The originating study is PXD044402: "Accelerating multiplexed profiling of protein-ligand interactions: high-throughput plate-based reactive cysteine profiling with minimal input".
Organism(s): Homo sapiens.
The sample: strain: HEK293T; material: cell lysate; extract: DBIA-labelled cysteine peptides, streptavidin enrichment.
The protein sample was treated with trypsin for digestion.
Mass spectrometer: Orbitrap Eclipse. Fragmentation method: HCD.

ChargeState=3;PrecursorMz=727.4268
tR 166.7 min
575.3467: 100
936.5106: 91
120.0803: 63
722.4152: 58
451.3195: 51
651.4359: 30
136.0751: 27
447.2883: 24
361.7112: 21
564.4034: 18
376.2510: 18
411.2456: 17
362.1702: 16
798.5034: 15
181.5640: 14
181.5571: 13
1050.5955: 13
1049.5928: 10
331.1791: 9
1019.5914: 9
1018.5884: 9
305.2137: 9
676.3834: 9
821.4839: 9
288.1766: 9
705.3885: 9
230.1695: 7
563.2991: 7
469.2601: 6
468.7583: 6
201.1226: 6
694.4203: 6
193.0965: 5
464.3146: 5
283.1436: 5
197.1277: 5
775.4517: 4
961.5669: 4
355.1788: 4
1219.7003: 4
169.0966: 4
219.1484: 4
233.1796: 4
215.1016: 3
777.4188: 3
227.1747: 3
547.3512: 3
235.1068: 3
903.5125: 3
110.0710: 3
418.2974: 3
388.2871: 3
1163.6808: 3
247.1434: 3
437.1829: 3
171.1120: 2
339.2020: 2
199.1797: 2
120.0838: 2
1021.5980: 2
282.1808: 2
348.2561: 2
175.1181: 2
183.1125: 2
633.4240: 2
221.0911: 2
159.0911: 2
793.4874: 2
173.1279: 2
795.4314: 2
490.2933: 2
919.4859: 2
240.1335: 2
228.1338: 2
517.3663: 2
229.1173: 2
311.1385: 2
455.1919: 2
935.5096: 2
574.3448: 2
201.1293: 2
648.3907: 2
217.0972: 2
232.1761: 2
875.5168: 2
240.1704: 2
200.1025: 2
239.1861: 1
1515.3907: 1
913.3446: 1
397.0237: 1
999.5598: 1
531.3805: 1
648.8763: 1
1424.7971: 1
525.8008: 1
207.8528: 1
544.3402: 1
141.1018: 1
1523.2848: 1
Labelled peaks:
y1 +K(+304.21)	451.3195
y2 +L	564.4034
y3 +S	651.4359
y4 +F	798.5034
y5 +Y	961.5669
y6 +G	1018.5884
b1 +(+304.21)-A	376.2510
b2 +A	447.2883
b3 +Q	575.3467
b4 +F	722.4152
b5 +V	821.4839
b6 +D	936.5106
b7 +L	1049.5928
b9 +LG	1219.7003
y3-H2O	633.4240
b4-NH3	705.3885
b6-NH3	919.4859
a1	348.2561
a3	547.3512
a4	694.4203
a5	793.4874
a7	1021.5980
LG internal	171.1120
SL-CO internal	173.1279
SL-H2O internal	183.1125
GY-CO internal	193.0965
LL-CO internal	199.1797
AQ internal	200.1025
SL internal	201.1226
VD internal	215.1016
FS-H2O internal	217.0972
FV-CO internal	219.1484
GY internal	221.0911
LL internal	227.1747
DL internal	229.1173
FS internal	235.1068
FV internal	247.1434
YF-CO internal	283.1436
YF internal	311.1385
FVD internal	362.1702
GYFS internal	455.1919
Imm-F	120.0803
Imm-Y	136.0751
whole tag	305.2137
y6 M+1	1019.5914
b7 M+1	1050.5955
Proposed sequence: (+304.21)-AAQFVDLLGYFSLK(+304.21)
Posterior probability: 99%
Mods: a TMTpro tag on the N-terminus and a TMTpro tag on K14; Formula: C92[13C]14H164N18[15N]4O26; Precursor mass error: +2.2 ppm; Intensity explained: 75%; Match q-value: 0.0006; Protein's organism: Homo sapiens; Neutral mass: 2179.259 Da; Order not fixed by the main ion series: none